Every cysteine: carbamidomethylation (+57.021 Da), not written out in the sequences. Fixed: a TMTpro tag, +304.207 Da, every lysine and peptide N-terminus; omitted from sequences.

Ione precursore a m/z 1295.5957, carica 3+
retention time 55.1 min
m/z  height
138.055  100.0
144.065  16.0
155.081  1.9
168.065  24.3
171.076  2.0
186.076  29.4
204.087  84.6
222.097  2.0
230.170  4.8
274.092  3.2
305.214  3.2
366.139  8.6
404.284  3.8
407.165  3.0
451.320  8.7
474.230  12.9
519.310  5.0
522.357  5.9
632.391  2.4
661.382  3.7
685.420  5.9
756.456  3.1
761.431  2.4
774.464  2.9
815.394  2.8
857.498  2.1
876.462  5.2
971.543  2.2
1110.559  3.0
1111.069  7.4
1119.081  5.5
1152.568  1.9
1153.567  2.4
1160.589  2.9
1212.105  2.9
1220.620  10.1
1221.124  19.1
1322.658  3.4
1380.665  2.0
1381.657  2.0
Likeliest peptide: VDLEDFENNTAYAK with an N-glycan of about 1648 Da, composition not settled
Confidence: probable, 90%
Precursor neutral mass: 3883.765 Da
Assignments: [(451.320, "y1"), (522.357, "y2"), (685.420, "y3"), (756.456, "y4"), (857.498, "y5"), (971.543, "y6"), (404.284, "b1"), (519.310, "b2"), (632.391, "b3"), (761.431, "b4"), (876.462, "b5"), (1152.568, "b7"), (1380.665, "b9"), (138.055, "HexNAc fragment"), (144.065, "HexNAc fragment"), (168.065, "HexNAc-2H2O"), (186.076, "HexNAc-H2O"), (204.087, "HexNAc"), (366.139, "HexHexNAc"), (1119.081, "Y0(2+)"), (1220.620, "Y1(2+)"), (305.214, "intact tag"), (1153.567, "b7 M+1"), (1221.124, "Y1(2+) M+1"), (1381.657, "b9 M+1")]

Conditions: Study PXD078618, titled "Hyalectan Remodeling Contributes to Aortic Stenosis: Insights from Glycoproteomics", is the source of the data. Species of origin: Homo sapiens. Conditions of this sample: material: aortic valve leaflet; extract: guanidine HCl extract, glycopeptide enriched (HILIC-Z); multiplexed groups: control valve, noncalcified and calcified regions of diseased valve, pooled reference. Protease used: trypsin. Instrument used: Orbitrap Ascend. Fragmentation used: HCD.